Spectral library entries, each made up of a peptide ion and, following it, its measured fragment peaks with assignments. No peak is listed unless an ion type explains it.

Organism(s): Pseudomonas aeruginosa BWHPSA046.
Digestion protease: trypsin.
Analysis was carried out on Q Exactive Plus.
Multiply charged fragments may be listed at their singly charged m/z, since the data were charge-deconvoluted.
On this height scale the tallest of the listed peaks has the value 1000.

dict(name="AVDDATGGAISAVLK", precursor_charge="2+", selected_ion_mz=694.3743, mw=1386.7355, msms=[(129.103,296,"y1-H2O+"),(130.087,56,"y1-NH3+"),(143.118,1000,"a2+"),(147.113,226,"y1+"),(171.113,613,"b2+"),(216.099,63,"int. TGG"),(260.198,109,"y2+"),(286.139,117,"b3+"),(302.099,146,"int. DDA"),(401.169,190,"b4+"),(430.304,50,"y4+"),(517.337,118,"y5+"),(630.418,87,"y6+"),(701.452,56,"y7+"),(758.476,183,"y8+"),(815.501,929,"y9+"),(916.548,951,"y10+"),(987.576,213,"y11+"),(1102.610,171,"y12+"),(1217.636,476,"y13+")])
Confidence: very high, 99%

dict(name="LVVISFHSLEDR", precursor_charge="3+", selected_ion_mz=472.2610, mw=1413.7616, msms=[(110.072,227,"imm H"),(120.081,546,"imm F"),(171.150,53,"int. VV-CO"),(173.129,20,"int. IS-CO"),(175.119,288,"y1+"),(183.113,48,"int. IS-H2O"),(185.165,1000,"a2+"),(199.144,57,"int. VV"),(201.124,95,"int. IS"),(213.160,390,"b2+"),(273.120,34,"y2-NH3+"),(290.146,56,"y2+"),(300.193,41,"int. VIS"),(369.685,75,"y6-H2O++"),(452.221,90,"y7++"),(532.274,64,"y4+"),(619.303,366,"y5+"),(651.346,34,"y11++"),(756.363,611,"y6+"),(903.438,122,"y7+"),(972.458,84,"y8-H2O+"),(990.463,987,"y8+"),(1103.551,315,"y9+"),(1202.614,402,"y10+")])
Confidence: very high, 99%

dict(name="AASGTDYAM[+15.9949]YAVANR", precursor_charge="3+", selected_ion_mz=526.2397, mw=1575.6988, msms=[(115.087,274,"a2+"),(136.076,1000,"imm Y"),(141.066,26,"int. AS-H2O"),(143.081,203,"b2+"),(158.093,39,"y1-NH3+"),(159.077,17,"int. AS"),(175.119,185,"y1+"),(186.088,17,"int. AN"),(207.113,35,"int. YA-CO"),(212.103,18,"b3-H2O+"),(235.109,34,"int. YA"),(272.134,29,"y2-NH3+"),(289.162,50,"y2+"),(360.199,289,"y3+"),(361.138,50,"int. SGTD"),(382.143,25,"int. YAM[+15.9949]"),(442.239,25,"y4-NH3+"),(459.267,542,"y4+"),(530.304,415,"y5+"),(648.262,58,"b7-H2O+"),(666.268,22,"b7+"),(693.369,434,"y6+"),(719.302,69,"b8-H2O+"),(737.311,42,"b8+"),(776.405,79,"y7-CH4SO+"),(840.401,49,"y7+"),(911.443,48,"y8+")])
Confidence: very high, 99%